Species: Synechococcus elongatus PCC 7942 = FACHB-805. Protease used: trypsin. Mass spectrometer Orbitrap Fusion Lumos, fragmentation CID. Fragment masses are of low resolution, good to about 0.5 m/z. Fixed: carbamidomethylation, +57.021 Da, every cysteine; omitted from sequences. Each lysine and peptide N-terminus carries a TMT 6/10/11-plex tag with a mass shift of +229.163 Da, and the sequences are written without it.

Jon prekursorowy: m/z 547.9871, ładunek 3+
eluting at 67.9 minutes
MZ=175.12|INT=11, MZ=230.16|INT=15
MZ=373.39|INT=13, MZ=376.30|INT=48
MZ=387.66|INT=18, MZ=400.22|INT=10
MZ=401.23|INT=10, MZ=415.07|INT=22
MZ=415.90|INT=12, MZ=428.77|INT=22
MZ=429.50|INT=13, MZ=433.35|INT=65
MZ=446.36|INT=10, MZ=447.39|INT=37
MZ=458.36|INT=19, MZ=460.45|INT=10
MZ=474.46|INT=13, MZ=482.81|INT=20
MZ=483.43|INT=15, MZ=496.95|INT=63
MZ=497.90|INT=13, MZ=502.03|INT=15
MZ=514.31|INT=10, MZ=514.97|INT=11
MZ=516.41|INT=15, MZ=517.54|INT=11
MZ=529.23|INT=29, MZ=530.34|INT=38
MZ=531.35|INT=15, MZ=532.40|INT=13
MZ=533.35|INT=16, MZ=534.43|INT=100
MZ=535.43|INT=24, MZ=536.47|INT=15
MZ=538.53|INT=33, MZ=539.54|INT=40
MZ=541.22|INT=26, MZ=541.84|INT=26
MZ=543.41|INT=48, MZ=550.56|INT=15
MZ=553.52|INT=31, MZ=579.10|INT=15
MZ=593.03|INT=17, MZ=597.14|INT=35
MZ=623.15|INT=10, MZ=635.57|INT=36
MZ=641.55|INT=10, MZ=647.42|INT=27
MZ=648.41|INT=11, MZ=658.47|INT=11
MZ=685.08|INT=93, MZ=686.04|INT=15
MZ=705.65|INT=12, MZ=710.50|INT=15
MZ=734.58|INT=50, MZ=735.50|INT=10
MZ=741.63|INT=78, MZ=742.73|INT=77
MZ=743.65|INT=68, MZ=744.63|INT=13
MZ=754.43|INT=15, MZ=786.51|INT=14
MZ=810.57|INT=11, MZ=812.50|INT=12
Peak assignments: 175.12 is y1, 373.39 is y3, 543.41 is y5, 658.47 is y6, 786.51 is y7, 514.97 is y9^2+, 593.03 is y10^2+, 428.77 is b5^2+, 550.56 is b7^2+, 579.10 is b8^2+, 635.57 is b9^2+, 685.08 is b10^2+, 734.58 is b11^2+, 458.36 is b2 or y8^2+
Sequence: IDRLEQDGIVVR (99%)
Calculated monoisotopic mass: 1640.9413 Da; Mass error: -1.1 ppm; Intensity explained: 23%; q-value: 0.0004; Protein: Transcriptional regulator, MarR family (Synpcc7942_1159, Q31P30); Precursor neutral mass: 1640.939 Da; Order not fixed by the main ion series: I1-D2, L4-E5